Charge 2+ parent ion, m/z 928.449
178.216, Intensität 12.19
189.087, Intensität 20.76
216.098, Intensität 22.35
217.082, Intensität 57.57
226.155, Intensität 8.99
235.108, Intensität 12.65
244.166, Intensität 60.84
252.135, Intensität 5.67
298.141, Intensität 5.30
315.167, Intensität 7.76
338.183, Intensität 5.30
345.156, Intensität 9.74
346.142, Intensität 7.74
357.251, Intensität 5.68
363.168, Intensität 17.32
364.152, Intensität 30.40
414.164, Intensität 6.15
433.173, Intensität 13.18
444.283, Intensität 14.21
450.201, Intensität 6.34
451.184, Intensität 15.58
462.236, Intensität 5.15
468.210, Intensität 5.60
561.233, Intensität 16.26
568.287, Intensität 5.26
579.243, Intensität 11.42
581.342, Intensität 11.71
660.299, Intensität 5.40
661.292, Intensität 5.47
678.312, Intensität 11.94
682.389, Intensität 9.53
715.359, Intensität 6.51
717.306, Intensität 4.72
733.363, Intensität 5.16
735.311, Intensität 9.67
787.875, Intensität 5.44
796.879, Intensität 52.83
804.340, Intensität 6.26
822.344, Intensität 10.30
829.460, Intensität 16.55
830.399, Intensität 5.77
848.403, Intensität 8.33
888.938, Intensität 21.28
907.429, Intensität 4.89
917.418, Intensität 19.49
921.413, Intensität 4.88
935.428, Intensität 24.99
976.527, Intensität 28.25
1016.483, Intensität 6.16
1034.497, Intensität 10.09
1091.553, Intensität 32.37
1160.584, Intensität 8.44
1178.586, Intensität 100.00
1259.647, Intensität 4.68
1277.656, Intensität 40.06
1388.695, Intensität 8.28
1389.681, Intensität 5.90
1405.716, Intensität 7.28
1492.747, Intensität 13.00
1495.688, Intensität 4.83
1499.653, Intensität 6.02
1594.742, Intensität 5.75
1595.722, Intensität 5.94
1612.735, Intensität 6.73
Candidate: SEFSQVSN[Deamidated]FFTHSLPK (prob. 99%)
Chemical formula: C85H122N20O27
Calculated mass: 1854.8788 Da
Share of listed intensity explained: 70%
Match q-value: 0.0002
Explained peaks:
y2+ 244.166
y3+ 357.251
y4+ 444.283
y5+ 581.342
y6+ 682.389
y7+ 829.460
y8+ 976.527
y9+ 1091.553
y10+ 1178.586
y11+ 1277.656
y12+ 1405.716
y13+ 1492.747
b2+ 217.082
b3+ 364.152
b4+ 451.184
b5+ 579.243
b6+ 678.312
b13+ 1499.653
b14+ 1612.735
y2-H2O+ 226.155
y10-H2O+ 1160.584
y11-H2O+ 1259.647
y12-NH3+ 1388.695
b3-H2O+ 346.142
b4-H2O+ 433.173
b5-H2O+ 561.233
b6-H2O+ 660.299
a2+ 189.087
int(SQ) 216.098
int(FS) 235.108
int(SQV) 315.167
int(HSL) 338.183
int(FSQ-H2O) 345.156
int(FSQ) 363.168
int(FSQV) 462.236

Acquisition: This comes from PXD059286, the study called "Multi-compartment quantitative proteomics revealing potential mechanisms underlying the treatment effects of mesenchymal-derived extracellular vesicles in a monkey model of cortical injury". Organism: Macaca mulatta. Conditions of this sample: material: depleted plasma; health: cortical injury of primary motor cortex; time: 14 days after injury (before second infusion). The protease used was trypsin. Fragmentation was carried out by HCD, with Orbitrap Fusion Lumos as the instrument.